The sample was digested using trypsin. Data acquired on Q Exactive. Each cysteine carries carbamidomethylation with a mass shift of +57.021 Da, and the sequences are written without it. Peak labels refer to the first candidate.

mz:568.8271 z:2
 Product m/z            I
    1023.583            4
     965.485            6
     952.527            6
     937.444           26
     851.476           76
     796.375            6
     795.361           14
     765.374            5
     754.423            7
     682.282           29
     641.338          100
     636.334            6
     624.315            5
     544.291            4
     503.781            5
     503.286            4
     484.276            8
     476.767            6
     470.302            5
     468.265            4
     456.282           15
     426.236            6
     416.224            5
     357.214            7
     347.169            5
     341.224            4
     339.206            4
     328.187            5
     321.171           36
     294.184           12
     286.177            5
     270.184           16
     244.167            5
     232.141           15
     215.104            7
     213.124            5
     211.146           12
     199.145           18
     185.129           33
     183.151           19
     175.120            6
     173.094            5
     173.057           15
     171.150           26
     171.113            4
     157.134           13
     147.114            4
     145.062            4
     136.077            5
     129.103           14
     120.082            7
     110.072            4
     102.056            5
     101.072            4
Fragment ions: Imm-Q (101.072) | a2 (157.134) | int. AT (173.094) | y1 (175.120) | int. PL-CO (183.151) | b2 (185.129) | int. PL (211.146) | b3 (286.177) | y6^2 (321.171) | int. LPQ (339.206) | y4 (416.224) | y8^2 (426.236) | y9^2 (476.767) | y10-H2O^2 (503.286) | y5 (544.291) | y6-NH3 (624.315) | y6 (641.338) | y7 (754.423) | y8 (851.476) | y9 (952.527)
Hits:
1) IATPLPQGPSR (0.99)
Mods: none
Molecular formula: C50H85N15O15
Precursor error: +4.1 ppm
Intensity explained: 53%
Measured neutral mass: 1135.640 Da
Residues the ladder does not order: I1-A2, G8-S10